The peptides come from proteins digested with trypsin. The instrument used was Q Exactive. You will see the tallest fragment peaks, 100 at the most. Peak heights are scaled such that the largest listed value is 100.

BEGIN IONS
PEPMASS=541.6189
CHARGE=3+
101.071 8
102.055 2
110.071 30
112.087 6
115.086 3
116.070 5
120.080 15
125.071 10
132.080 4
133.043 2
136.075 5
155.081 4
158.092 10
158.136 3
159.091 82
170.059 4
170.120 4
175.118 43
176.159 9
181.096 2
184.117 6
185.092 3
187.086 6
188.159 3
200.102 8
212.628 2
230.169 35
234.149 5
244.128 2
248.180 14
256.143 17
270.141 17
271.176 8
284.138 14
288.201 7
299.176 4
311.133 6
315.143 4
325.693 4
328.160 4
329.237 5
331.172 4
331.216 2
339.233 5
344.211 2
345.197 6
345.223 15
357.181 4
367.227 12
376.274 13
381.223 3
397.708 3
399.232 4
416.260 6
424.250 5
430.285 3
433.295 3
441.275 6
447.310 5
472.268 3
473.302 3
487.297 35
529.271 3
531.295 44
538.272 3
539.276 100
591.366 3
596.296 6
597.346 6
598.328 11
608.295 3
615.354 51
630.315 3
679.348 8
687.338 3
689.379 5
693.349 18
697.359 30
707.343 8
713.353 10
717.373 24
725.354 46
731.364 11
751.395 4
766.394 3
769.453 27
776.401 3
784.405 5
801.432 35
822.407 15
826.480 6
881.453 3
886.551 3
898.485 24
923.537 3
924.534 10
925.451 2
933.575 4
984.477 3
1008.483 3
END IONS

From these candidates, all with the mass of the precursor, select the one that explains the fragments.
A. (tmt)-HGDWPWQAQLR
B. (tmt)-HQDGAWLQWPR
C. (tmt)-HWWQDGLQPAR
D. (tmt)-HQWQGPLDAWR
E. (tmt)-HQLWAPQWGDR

Option A. Matches among the b and y ions: 16 for A, 3 for B, 3 for C, 3 for D and 3 for E.

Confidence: 99%
Fragment annotation: 101.071 (Imm-Q), 110.071 (Imm-H), 112.087 (Imm-R-NH3), 158.092 (y1-NH3), 159.091 (Imm-W), 175.118 (y1), 184.117 (b1^2), 200.102 (QA internal), 212.628 (b2^2), 230.169 (tag ion), 256.143 (WP-CO internal), 270.141 (b3^2), 271.176 (y2-NH3), 284.138 (WP internal), 288.201 (y2), 315.143 (WQ internal), 328.160 (QAQ internal), 339.233 (a1), 367.227 (b1), 399.232 (y3-NH3), 416.260 (y3), 424.250 (b2), 487.297 (y4), 539.276 (b3), 598.328 (y5-NH3), 615.354 (y5), 697.359 (a4), 707.343 (b4-H2O), 725.354 (b4), 784.405 (y6-NH3), 801.432 (y6), 822.407 (b5), 881.453 (y7-NH3), 898.485 (y7), 1008.483 (b6)